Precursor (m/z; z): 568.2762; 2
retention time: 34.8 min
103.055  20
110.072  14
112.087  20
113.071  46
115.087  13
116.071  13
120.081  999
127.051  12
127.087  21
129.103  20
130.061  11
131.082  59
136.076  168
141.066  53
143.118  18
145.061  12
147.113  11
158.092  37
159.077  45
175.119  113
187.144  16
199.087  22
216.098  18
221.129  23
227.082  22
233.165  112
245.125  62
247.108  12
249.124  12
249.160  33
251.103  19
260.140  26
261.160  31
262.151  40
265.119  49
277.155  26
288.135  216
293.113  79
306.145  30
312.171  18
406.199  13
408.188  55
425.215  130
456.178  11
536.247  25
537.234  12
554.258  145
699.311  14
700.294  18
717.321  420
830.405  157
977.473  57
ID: GTFLYEYSR
Estimated confidence: near certain
Elemental formula: C53H74N12O16 | Share of listed intensity explained: 90% | Backbone bonds with an ion: 7 of 8 | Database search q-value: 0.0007 | Protein match: Albumin (ALB, P35747) | Position in protein: 351-359 | Peptide ends: one end was not made by the enzyme | Residues whose order the peaks leave open: G1-T2
Assigned peaks: 120.081 imm. F, 717.321 y5, 288.135 b3-H2O, 136.076 imm. Y, 830.405 y6, 554.258 y4, 425.215 y3, 175.119 y1, 233.165 int FL-CO, 293.113 int YE, 245.125 y2-NH3, 131.082 a2, 977.473 y7, 408.188 y3-NH3, 141.066 b2-H2O, 265.119 int YE-CO, 159.077 b2, 262.151 y2, 158.092 y1-NH3, 249.160 int LY-CO, 261.160 int FL, 306.145 b3, 277.155 int LY, 536.247 y4-H2O, 221.129 int TF-CO, 112.087 imm. R-NH3, 251.103 int YS, 700.294 y5-NH3, 699.311 y5-H2O, 406.199 int LYE, 249.124 int TF, 537.234 y4-NH3, 456.178 int YEY

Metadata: Derived from Equus caballus. Sample details: material: synovial fluid; extract: native (no depletion). Digestion was done with trypsin. Run on Q Exactive.